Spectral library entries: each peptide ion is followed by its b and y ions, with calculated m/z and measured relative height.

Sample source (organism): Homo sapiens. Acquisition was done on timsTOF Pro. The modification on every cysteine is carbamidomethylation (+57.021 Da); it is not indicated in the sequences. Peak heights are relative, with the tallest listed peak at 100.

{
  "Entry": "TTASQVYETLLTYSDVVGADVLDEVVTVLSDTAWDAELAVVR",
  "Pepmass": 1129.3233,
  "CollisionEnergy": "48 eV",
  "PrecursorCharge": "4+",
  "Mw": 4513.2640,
  "msms": [[274.187,62,"y2"],[373.256,52,"y3"],[444.293,34,"y4"],[489.230,48,"b5"],[557.377,12,"y5"],[588.299,10,"b6"],[686.420,49,"y6"],[751.362,10,"b7"],[757.457,70,"y7"],[872.484,12,"y8"],[981.452,33,"b9"],[1094.536,34,"b10"],[1129.600,100,"y10"],[1207.620,39,"b11"],[1432.707,22,"y13"],[1545.791,10,"y14"]]
}

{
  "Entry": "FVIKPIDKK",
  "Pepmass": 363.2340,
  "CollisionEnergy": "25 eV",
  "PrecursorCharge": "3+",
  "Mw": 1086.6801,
  "msms": [[275.208,37,"y2"],[364.737,39,"y6 2+"],[390.235,32,"y3"],[471.295,29,"b8 2+"],[503.319,69,"y4"],[600.372,100,"y5"],[728.466,43,"y6"]]
}

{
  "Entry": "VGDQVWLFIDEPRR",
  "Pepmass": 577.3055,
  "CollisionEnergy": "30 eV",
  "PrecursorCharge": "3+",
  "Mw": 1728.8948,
  "msms": [[279.161,47,"y4 2+"],[400.183,75,"b4"],[428.273,32,"y3"],[466.751,100,"y7 2+"],[523.293,91,"y8 2+"],[557.315,35,"y4"],[616.333,39,"y9 2+"],[672.342,35,"y5"],[685.330,12,"b6"],[729.896,44,"y11 2+"],[785.426,31,"y6"],[787.410,41,"y12 2+"],[815.920,51,"y13 2+"],[932.495,22,"y7"]]
}

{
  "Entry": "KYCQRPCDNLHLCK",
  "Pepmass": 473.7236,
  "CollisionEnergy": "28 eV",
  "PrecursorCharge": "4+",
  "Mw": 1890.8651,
  "msms": [[279.147,38,"y4 2+"],[292.166,22,"b2"],[307.143,100,"y2"],[368.682,24,"b5 2+"],[392.710,28,"y6 2+"],[417.208,28,"b6 2+"],[420.228,47,"y3"],[452.196,10,"b3"],[497.223,27,"b7 2+"],[554.737,21,"b8 2+"],[557.286,64,"y4"],[580.255,33,"b4"],[611.758,55,"b9 2+"],[656.816,22,"y10 2+"],[668.300,37,"b10 2+"],[720.845,23,"y11 2+"],[736.830,24,"b11 2+"],[800.861,17,"y12 2+"],[833.409,26,"b6"],[899.440,12,"y7"],[1059.471,5,"y8"],[1156.524,5,"y9"]]
}

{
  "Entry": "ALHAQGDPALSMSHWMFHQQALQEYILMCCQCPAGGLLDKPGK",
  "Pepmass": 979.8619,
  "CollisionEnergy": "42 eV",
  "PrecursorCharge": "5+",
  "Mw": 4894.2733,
  "msms": [[301.187,88,"y3"],[322.187,57,"b3"],[393.224,100,"b4"],[414.253,48,"y8 2+"],[429.282,53,"y4"],[521.283,58,"b5"],[526.809,51,"y11 2+"],[544.309,82,"y5"],[578.305,36,"b6"],[606.824,26,"y12 2+"],[657.393,40,"y6"],[693.331,32,"b7"],[827.499,9,"y8"],[830.884,10,"y15 2+"],[861.421,13,"b9"],[884.520,44,"y9"],[896.404,37,"y16 2+"],[955.557,48,"y10"],[974.505,41,"b10"],[1009.462,51,"b18 2+"],[1009.488,75,"y18 2+"],[1052.610,42,"y11"],[1173.039,25,"b21 2+"],[1192.578,10,"b12"],[1212.641,92,"y12"],[1229.581,25,"b22 2+"],[1279.610,25,"b13"]]
}

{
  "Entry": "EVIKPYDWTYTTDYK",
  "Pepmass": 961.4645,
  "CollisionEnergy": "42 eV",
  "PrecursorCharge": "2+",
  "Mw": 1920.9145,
  "msms": [[229.118,21,"b2"],[310.176,60,"y2"],[342.202,100,"b3"],[425.203,60,"y3"],[470.297,75,"b4"],[526.251,18,"y4"],[567.350,96,"b5"],[627.298,40,"y5"],[730.413,39,"b6"],[790.362,18,"y6"],[845.440,39,"b7"],[891.409,58,"y7"],[1077.489,47,"y8"],[1355.579,39,"y10"],[1452.632,61,"y11"]]
}

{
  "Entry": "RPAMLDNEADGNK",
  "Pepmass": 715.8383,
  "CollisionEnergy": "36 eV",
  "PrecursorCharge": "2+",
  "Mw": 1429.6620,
  "msms": [[261.156,19,"y2"],[325.198,85,"b3"],[433.204,73,"y4"],[456.239,17,"b4"],[684.350,44,"b6"],[747.327,54,"y7"],[927.435,86,"b8"],[998.472,92,"b9"],[1106.478,76,"y10"],[1113.499,100,"b10"],[1170.521,42,"b11"]]
}

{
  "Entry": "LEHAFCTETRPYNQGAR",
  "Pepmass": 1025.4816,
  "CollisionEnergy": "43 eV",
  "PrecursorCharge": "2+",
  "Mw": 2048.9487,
  "msms": [[380.193,96,"b3"],[451.230,51,"b4"],[545.279,72,"y5"],[598.298,100,"b5"],[805.395,85,"y7"],[1245.568,21,"b10"]]
}

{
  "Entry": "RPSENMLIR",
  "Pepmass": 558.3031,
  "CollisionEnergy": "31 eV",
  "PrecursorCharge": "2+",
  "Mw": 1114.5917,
  "msms": [[470.236,30,"b4"],[584.279,28,"b5"],[715.319,100,"b6"],[775.413,43,"y6"],[828.403,62,"b7"],[862.445,95,"y7"],[941.487,75,"b8"],[959.498,26,"y8"]]
}

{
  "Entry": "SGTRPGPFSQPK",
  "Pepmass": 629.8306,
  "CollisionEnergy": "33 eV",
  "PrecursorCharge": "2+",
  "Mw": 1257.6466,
  "msms": [[244.166,100,"y2"],[372.224,26,"y3"],[402.210,47,"b4"],[459.256,63,"y4"],[499.262,20,"b5"],[556.284,43,"b6"],[606.325,61,"y5"],[703.377,38,"y6"],[760.399,9,"y7"],[800.405,29,"b8"],[857.452,20,"y8"],[887.437,37,"b9"],[1015.496,59,"b10"]]
}

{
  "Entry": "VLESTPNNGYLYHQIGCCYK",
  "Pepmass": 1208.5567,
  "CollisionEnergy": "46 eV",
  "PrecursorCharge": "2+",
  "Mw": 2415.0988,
  "msms": [[342.202,66,"b3"],[530.282,30,"b5"],[627.335,65,"b6"],[630.237,82,"y4"],[687.259,100,"y5"],[800.343,65,"y6"],[928.402,30,"y7"],[1065.460,55,"y8"],[1075.505,30,"b10"]]
}